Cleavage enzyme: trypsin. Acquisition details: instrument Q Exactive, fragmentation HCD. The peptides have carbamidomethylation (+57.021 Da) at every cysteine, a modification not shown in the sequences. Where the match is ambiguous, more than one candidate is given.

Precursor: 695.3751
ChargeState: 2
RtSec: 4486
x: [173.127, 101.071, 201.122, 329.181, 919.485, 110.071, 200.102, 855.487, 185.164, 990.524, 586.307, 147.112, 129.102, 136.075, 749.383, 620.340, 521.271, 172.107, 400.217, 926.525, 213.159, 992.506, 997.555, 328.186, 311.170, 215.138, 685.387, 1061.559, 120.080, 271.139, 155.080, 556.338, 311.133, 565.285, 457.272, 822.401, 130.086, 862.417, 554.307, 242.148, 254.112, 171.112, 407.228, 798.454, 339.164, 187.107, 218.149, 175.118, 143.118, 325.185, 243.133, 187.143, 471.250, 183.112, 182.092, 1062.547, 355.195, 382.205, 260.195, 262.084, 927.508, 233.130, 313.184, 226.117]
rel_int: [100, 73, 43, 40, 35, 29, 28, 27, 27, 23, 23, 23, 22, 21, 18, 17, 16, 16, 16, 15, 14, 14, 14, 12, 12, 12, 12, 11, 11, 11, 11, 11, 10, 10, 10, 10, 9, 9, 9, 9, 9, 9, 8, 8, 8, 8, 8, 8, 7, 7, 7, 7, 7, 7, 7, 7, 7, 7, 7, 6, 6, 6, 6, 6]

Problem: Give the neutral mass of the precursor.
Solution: 1388.736 Da, from (m/z − 1.00728) × 2.

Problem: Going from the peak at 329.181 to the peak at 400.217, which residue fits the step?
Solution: The gap amounts to 71.036; the matching residue is alanine (A) at residue mass 71.037.

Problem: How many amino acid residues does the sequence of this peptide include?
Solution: It has 13 residues.

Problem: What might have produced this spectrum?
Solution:
1. SLQAAGLEVNM[+15.9949]IK (prob. 99%)

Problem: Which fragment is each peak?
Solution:
mz,ion
173.127,a2
101.071,imm Q
201.122,b2
329.181,b3
919.485,y8
200.102,internal QA
855.487,y8-CH4SO
990.524,y9
586.307,y11-H2O++
147.112,y1
129.102,y1-H2O
749.383,y6
620.340,y5
521.271,y4
172.107,internal QA-CO
400.217,b4
926.525,y9-CH4SO
997.555,y10-CH4SO
311.170,b3-H2O
215.138,internal LE-CO
685.387,y6-CH4SO
1061.559,y10
271.139,internal QAA
556.338,y5-CH4SO
457.272,y4-CH4SO
130.086,y1-NH3
242.148,internal LQ
171.112,internal GL
407.228,y3
143.118,internal GL-CO
243.133,internal LE
471.250,b5
183.112,b2-H2O
382.205,b4-H2O
260.195,y2
262.084,internal NM[+15.9949]
313.184,internal LQA

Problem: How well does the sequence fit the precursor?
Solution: The mass error is +1.7 ppm, as the calculated m/z is 695.3740.

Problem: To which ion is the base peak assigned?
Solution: m/z 173.127 = a2; the first 2 residues (SL), charge 1+, minus CO.

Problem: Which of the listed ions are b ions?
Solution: b2, b3, b4 and b5.

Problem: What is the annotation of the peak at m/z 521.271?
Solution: The peak at m/z 521.271 is y4: the last 4 residues (NMIK), charge 1+.